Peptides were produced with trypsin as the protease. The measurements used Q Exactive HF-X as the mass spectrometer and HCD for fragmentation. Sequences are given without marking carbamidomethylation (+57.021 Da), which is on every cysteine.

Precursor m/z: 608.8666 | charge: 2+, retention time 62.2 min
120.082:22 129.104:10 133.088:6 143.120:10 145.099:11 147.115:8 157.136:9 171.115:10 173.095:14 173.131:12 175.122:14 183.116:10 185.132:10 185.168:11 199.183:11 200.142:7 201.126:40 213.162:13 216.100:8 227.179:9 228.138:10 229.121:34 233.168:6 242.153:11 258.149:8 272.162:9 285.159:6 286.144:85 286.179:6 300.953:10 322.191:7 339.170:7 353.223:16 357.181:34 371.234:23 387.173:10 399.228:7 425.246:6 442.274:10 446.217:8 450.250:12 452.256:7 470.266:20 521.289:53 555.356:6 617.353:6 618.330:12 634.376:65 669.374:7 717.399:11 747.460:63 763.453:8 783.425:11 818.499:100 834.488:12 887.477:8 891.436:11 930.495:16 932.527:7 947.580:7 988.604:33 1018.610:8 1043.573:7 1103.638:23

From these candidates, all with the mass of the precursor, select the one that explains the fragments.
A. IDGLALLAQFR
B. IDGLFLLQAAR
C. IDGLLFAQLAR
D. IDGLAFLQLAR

A, peptide IDGLALLAQFR.

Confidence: almost certain
Annotated peaks:
y1	175.122
y2	322.191
y3	450.250
y4	521.289
y5	634.376
y6	747.460
y7	818.499
y9	988.604
y10	1103.638
b2	229.121
b3	286.144
b4	399.228
b5	470.266
y5-NH3	617.353
b5-H2O	452.256
a2	201.126
a3	258.149
a4	371.234
a5	442.274
internal GL-CO	143.120
internal LA-CO	157.136
internal GL	171.115
internal LA	185.132
internal LL-CO	199.183
internal LL	227.179
internal GLA	242.153
internal DGLA	357.181
imm. F	120.082